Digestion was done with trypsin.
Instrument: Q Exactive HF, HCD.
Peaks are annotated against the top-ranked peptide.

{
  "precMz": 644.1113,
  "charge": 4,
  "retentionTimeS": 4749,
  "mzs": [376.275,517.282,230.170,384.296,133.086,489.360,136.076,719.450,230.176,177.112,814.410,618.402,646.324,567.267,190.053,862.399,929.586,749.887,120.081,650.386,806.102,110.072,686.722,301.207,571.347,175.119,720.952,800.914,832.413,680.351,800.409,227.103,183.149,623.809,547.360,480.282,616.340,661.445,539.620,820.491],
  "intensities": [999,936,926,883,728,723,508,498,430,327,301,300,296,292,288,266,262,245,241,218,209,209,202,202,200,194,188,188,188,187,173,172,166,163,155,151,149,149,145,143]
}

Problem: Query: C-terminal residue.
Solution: That is lysine (K).

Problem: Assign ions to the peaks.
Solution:
y1	376.275
y2	489.360
y3	618.402
y4	719.450
y6	929.586
y10++	720.952
y12+++	571.347
b1	301.207
b3	517.282
b4	646.324
b6	862.399
b8++	567.267
b9++	623.809
b10++	680.351
b11-NH3++	749.887
b12-NH3++	814.410
int(EP)	227.103
cleaved tag	230.170

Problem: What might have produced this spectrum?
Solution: (+229.16)-ATDETDRDIIREPLTELK(+229.16), high, 99%

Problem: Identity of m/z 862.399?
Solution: The peak at m/z 862.399 is the ion b6, which here means the first 6 residues (ATDETD), charge 1+.

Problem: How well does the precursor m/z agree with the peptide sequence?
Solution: The mass error is +1.8 ppm, as the calculated m/z is 644.1101.